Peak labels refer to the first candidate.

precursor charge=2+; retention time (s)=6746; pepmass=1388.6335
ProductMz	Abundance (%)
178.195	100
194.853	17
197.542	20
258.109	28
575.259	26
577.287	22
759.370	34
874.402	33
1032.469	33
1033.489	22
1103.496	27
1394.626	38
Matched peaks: b13 = 1394.626 | b7 = 759.370 | b8 = 874.402 | b10 = 1032.469 | int QE = 258.109 | b11 = 1103.496 | b5 = 575.259 | y5 = 577.287
First choice: DKEAMALDGTAYQGSSSTC[Carbamidomethyl]ILQETSL - 90%
Mods: carbamidomethylation on C19 | Elemental formula: C114H186N30O46S2 | Bond coverage: 7 of 25 | Precursor neutral mass: 2775.252 Da | Order taken from the database: D1-M5, A6-L7, G9-T10, Y12-Q13, G14-L21, Q22-L26

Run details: In terms of species, the sample is from Homo sapiens. The sample: material: retinal pigment epithelium, organelle-enriched fraction; clinical group: early AMD (Minnesota Grading System stage 2). Protein digestion was performed with trypsin. The mass spectrometer was Orbitrap Fusion Lumos.